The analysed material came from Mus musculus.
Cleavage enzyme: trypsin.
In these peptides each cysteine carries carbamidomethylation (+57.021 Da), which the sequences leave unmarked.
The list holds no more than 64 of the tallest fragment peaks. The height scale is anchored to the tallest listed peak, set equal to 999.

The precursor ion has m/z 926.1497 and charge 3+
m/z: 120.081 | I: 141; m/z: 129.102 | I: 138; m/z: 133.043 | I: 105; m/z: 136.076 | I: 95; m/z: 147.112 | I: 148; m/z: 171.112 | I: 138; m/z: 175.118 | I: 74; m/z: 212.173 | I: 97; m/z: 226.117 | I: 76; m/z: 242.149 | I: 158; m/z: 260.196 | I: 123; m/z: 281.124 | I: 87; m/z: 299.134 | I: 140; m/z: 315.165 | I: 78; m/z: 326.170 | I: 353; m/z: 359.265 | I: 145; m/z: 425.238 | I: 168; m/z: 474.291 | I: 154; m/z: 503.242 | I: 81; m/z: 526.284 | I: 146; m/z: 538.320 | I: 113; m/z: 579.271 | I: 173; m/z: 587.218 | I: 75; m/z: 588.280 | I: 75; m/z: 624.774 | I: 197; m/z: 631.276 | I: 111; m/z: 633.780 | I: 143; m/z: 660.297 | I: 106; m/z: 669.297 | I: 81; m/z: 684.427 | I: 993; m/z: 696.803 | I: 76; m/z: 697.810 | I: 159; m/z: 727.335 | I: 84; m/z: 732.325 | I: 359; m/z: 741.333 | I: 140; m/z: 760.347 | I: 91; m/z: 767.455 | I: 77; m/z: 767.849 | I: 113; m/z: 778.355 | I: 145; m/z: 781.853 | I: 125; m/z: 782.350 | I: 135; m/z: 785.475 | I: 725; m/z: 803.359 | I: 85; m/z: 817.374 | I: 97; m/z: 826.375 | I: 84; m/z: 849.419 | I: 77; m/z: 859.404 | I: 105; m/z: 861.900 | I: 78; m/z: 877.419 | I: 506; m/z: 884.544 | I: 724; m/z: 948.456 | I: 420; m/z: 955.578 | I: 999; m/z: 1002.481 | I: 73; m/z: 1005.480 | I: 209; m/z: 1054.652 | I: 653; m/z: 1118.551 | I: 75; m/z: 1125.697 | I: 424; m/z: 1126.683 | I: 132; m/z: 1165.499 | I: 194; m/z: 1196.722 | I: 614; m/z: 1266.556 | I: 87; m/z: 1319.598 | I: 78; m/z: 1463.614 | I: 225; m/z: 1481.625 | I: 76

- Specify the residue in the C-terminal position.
  K = lysine.

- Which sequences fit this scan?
  * ASFTHSFVAGCTAGSVAAVAVTPLDVLK (prob. 0.99)

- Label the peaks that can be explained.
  [(147.11, "y1"), (260.20, "y2"), (359.27, "y3"), (474.29, "y4"), (684.43, "y6"), (785.48, "y7"), (884.54, "y8"), (955.58, "y9"), (1054.65, "y10"), (1125.70, "y11"), (1196.72, "y12"), (631.28, "b6"), (778.36, "b7"), (877.42, "b8"), (948.46, "b9"), (1005.48, "b10"), (503.24, "b10++"), (1165.50, "b11"), (1266.56, "b12"), (633.78, "b12++"), (669.30, "b13++"), (697.81, "b14++"), (1481.63, "b15"), (741.33, "b15++"), (826.38, "b17++"), (861.90, "b18++"), (129.10, "y1-H2O"), (767.46, "y7-H2O"), (760.35, "b7-H2O"), (859.40, "b8-H2O"), (624.77, "b12-H2O++"), (1319.60, "b13-H2O"), (660.30, "b13-H2O++"), (1463.61, "b15-H2O"), (732.33, "b15-H2O++"), (781.85, "b16-H2O++"), (817.37, "b17-H2O++"), (849.42, "a8"), (171.11, "int(VA)"), (242.15, "int(VAA)"), (315.17, "int(AGSV)"), (326.17, "int(PLD)"), (425.24, "int(PLDV)"), (538.32, "int(PLDVL)"), (120.08, "F immonium"), (133.04, "C(cam) immonium"), (782.35, "b16-H2O++ M+1")]

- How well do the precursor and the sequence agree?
  Computed m/z 926.1495, giving +0.3 ppm error.

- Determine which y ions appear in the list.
  y1, y2, y3, y4, y6, y7, y8, y9, y10, y11 and y12.

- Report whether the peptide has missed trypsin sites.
  None.

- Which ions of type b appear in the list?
  b6, b7, b8, b9, b10, b11, b12, b13, b14, b15, b17 and b18.